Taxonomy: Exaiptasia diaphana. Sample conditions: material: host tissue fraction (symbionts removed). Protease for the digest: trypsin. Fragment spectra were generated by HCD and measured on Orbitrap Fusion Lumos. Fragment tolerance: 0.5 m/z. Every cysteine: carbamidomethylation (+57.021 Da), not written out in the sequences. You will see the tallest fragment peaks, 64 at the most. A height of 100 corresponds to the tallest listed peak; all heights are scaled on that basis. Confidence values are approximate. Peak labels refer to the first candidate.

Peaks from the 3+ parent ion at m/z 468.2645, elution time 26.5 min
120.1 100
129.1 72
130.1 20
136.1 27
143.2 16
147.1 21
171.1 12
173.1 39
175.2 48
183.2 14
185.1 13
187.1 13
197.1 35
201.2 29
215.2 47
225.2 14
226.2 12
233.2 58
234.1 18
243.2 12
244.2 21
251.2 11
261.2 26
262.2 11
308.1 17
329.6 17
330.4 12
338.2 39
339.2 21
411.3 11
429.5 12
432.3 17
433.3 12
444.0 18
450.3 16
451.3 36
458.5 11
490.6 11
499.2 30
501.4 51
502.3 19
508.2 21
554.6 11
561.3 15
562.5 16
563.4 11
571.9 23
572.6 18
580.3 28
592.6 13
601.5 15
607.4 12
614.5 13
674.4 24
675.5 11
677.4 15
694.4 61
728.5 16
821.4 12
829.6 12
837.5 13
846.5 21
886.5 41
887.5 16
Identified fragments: y1 +R 175.2 | y4 +PTK 501.4 | y5 +L 614.5 | y6 +N 728.5 | y7 +T 829.6 | y8 +G 886.5 | y8++ 444.0 | y11++ +GAQ 571.9 | b2 +FL 261.2 | b7++ 338.2 | b2-H2O 243.2 | a2 233.2 | imm F 120.1 | y4 M+1 502.3 | y8 M+1 887.5
Top hit: FLGAQGTNLPTKR (prob. 99%)
Mods: none | Error: -0.8 ppm | Matched intensity: 33% | Bond coverage: 7 of 12 | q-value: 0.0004 | Protein: ShKT domain-containing protein (A0A913YME8) | Position in protein: 127-139 | Neutral mass: 1401.772 Da | Order not fixed by the main ion series: F1-L2, G3-Q5, P10-K12